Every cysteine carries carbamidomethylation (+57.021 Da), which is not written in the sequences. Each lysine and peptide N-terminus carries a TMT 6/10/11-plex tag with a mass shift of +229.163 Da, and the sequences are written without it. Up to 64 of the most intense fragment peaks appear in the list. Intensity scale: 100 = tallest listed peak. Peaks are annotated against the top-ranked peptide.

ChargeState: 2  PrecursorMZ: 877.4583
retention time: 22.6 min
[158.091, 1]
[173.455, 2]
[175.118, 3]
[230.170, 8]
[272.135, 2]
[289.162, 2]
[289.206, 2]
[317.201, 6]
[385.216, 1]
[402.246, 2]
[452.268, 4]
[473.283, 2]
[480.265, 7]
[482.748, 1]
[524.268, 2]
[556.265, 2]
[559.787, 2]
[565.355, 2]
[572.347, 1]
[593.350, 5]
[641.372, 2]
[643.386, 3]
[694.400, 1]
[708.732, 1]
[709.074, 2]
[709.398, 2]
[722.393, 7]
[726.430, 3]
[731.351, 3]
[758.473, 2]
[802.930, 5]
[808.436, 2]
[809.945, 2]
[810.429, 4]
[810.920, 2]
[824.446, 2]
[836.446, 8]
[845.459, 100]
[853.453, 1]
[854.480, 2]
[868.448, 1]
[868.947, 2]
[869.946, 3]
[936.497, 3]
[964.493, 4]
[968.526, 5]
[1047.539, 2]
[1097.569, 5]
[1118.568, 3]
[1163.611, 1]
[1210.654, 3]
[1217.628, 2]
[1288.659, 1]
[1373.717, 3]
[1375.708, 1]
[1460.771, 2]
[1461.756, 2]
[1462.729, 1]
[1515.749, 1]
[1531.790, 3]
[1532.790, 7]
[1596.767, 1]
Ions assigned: 845.459: parent-64^2+ | 836.446: b5 | 230.170: whole tag | 722.393: b4 | 480.265: b2 | 317.201: b1 | 593.350: b3 | 968.526: y10-64 | 1097.569: y11-64 | 964.493: b6 | 452.268: a2 | 1210.654: y12-64 | 1373.717: y13-64 | 643.386: y7 | 936.497: a6 | 175.118: y1 | 1118.568: b8-64 | 726.430: y8-64 | 473.283: y5 | 289.162: y3 | 289.206: a1 | 854.480: y9-64 | 868.947: parent-17^2+ | 565.355: a3 | 808.436: a5 | 1217.628: b9-64 | 272.135: y3-17 | 402.246: y4 | 572.347: y6 | 868.448: parent-18^2+ | 158.091: y1-17 | 694.400: a4 | 385.216: y4-17
Best hit: SYLENQM[Oxidation]AVALGGR (confident)
Formula: C72[13C]4H125N20[15N]O24S
Precursor mass error: -0.6 ppm
Intensity explained: 76%
Cleavages seen: 12 of 13
Stretches of unproven order: none

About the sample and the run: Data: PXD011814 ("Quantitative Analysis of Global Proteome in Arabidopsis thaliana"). The sample under study is from Arabidopsis thaliana. Sample conditions: material: seedling. The digest was prepared with trypsin. Fragmentation: HCD; instrument: Q Exactive.